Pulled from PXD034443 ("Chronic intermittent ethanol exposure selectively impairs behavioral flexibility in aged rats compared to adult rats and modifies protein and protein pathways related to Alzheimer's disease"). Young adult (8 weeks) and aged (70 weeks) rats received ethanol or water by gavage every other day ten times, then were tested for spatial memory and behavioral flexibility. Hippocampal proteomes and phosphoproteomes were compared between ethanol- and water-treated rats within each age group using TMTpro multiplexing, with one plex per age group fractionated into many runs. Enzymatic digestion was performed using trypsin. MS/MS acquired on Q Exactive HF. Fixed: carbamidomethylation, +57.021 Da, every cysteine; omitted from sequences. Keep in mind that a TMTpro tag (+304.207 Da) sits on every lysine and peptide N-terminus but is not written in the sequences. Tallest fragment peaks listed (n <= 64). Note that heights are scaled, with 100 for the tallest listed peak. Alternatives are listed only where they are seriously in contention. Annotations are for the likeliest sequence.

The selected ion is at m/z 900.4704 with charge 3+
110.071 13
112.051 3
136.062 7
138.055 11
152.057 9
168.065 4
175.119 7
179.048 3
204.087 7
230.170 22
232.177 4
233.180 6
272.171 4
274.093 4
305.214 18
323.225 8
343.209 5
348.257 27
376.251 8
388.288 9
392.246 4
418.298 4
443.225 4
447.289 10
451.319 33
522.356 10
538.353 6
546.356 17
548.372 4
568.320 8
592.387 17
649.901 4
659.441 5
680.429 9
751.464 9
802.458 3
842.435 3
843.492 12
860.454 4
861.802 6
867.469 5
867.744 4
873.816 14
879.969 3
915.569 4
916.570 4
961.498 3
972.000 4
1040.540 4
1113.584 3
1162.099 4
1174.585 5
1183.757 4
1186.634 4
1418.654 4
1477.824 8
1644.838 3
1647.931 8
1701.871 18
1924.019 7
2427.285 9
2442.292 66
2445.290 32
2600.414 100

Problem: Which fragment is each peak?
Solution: y1 +K at 451.319; y2 +A at 522.356; y4 +SA at 680.429; y5 +A at 751.464; y6 +K at 1183.757; y6^2 at 592.387; y7^2 +D at 649.901; y11^2 at 879.969; b1 +A at 376.251; b2 +A at 447.289; b3 +V at 546.356; b4 +L at 659.441; y13-H3PO4^2 at 972.000; y16-H3PO4^2 at 1113.584; b6-H3PO4 at 843.492; b9-H3PO4 at 1174.585; b11-H3PO4 at 1418.654; b13-H3PO4^2 at 961.498; b15-H3PO4^2 at 1040.540; a1 at 348.257; intact tag at 305.214

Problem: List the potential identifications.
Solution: AAVLS[+79.9663]DSEDEDKASAAK
Reliability: high

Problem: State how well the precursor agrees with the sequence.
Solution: Theory gives m/z 900.4701; the error is then +0.4 ppm.